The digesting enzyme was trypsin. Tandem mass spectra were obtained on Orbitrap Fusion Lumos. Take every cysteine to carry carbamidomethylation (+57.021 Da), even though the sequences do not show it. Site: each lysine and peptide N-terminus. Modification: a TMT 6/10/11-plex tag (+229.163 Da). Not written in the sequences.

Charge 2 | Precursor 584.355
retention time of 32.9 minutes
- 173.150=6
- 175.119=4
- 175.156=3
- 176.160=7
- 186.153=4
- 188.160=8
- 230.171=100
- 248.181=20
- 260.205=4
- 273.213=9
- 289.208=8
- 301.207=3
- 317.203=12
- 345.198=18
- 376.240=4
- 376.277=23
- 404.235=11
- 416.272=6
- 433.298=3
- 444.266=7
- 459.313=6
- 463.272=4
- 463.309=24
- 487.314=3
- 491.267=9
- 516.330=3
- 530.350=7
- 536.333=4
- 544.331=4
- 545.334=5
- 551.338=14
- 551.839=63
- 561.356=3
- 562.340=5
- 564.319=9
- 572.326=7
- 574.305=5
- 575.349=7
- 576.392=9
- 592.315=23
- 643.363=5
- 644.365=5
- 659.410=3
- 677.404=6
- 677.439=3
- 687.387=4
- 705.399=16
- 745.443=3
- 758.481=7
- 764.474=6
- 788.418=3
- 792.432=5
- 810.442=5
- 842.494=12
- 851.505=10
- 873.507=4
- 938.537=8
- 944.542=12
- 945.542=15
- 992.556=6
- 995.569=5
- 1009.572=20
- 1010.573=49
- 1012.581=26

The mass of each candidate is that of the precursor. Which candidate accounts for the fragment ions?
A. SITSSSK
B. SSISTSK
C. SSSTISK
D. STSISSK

Final answer: C, SSSTISK.

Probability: 0.99
Identified fragments: 230.171: cleaved tag | 289.208: a1+ | 317.203: b1+ | 376.240: a2+ | 376.277: y1+ | 404.235: b2+ | 463.272: a3+ | 463.309: y2+ | 491.267: b3+ | 564.319: a4+ | 574.305: b4-H2O+ | 575.349: p-H2O++ | 576.392: y3+ | 592.315: b4+ | 677.404: a5+ | 677.439: y4+ | 687.387: b5-H2O+ | 705.399: b5+ | 764.474: y5+ | 792.432: b6+ | 851.505: y6+